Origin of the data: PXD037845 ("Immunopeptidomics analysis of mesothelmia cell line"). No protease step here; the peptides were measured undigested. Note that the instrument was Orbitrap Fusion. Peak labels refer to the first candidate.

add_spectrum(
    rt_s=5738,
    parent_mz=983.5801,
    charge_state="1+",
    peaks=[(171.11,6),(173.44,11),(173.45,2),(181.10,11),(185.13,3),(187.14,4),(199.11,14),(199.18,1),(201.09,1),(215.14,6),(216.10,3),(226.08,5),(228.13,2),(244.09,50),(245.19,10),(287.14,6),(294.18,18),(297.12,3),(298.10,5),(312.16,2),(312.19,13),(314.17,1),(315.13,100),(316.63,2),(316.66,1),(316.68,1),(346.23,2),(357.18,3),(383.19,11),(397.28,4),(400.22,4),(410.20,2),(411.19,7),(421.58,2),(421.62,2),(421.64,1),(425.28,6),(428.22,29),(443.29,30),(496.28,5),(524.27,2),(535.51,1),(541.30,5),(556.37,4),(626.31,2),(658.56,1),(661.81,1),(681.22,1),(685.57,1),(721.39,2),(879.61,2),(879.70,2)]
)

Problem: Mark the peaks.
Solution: y2 +LI 245.19; y3 +T 346.23; y4 +P 443.29; y5 +L 556.37; b2 +NE 244.09; b3 +A 315.13; b4 +L 428.22; b5 +L 541.30; y4-H2O 425.28; b4-H2O 410.20; b4-NH3 411.19; b5-NH3 524.27; b7-H2O 721.39; a2 216.10; a3 287.14; a4 400.22; internal PT-CO 171.11; internal PT-H2O 181.10; internal AL 185.13; internal TL-CO 187.14; internal PT 199.11; internal EA 201.09; internal TL 215.14; internal LPT-H2O 294.18; internal LPT 312.19; internal EAL 314.17

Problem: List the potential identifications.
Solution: NEALLPTLI 99%

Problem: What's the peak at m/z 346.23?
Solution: The ion observed at m/z 346.23 is y3. It represents the last 3 residues (TLI), charge 1+.

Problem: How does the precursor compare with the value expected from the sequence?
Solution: Error +3.0 ppm vs. calculated m/z 983.5772.

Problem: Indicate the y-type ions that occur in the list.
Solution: y2, y3, y4 and y5.

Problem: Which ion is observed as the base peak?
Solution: The annotation at m/z 315.13 is b3, which stands for the first 3 residues (NEA), charge 1+.